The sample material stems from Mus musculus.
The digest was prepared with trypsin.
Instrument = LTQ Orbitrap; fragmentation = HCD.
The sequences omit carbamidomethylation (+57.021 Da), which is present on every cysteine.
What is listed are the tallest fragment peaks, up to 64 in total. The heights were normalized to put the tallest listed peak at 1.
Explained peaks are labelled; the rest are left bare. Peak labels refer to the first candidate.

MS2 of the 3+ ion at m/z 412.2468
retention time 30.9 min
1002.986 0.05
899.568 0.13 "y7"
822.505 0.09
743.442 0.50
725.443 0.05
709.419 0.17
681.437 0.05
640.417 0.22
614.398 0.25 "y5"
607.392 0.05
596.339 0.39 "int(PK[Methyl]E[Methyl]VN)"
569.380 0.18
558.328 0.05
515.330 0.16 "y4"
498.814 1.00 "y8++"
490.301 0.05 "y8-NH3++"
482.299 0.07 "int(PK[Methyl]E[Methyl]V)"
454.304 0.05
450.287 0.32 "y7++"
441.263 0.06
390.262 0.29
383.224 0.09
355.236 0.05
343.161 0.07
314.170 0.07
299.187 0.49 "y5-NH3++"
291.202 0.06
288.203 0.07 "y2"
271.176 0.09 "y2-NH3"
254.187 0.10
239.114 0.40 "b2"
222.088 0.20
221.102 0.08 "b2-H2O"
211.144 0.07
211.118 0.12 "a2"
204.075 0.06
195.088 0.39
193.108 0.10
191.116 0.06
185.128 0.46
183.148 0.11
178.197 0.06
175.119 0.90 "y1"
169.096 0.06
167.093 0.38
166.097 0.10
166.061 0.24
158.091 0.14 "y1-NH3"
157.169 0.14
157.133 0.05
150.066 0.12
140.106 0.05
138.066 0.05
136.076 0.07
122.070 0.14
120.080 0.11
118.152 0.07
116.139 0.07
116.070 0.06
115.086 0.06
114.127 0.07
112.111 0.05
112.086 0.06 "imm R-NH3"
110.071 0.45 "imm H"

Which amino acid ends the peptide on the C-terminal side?
R = arginine.

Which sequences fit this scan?
#1 THPK[Methyl]E[Methyl]VNILR | good